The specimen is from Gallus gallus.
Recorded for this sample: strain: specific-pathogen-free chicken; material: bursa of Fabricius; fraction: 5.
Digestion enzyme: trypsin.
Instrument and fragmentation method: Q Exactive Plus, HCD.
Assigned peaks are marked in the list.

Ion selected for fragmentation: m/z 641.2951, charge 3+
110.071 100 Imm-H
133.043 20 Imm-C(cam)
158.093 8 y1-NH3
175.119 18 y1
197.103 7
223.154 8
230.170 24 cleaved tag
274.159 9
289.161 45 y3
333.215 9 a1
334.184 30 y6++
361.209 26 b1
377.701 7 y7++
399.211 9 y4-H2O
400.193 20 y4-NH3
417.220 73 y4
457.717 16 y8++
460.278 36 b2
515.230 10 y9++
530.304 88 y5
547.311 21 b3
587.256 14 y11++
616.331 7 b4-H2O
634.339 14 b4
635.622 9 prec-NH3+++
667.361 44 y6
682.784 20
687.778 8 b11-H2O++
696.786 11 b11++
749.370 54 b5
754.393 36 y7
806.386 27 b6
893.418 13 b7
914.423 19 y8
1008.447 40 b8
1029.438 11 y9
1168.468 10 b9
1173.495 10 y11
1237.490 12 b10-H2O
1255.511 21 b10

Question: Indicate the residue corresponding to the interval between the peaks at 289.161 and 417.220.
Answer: They sit 128.059 apart, and that matches glutamine (Q) (residue mass 128.059).

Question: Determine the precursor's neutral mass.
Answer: With 1.00728 as the proton mass, (m/z − 1.00728) × 3 = 1920.863 Da.

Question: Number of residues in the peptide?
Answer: 16 residues in total.

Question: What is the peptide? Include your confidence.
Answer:
1. (tmt)-MVSSDGSDC(cam)SHLQGGR (prob. 0.99)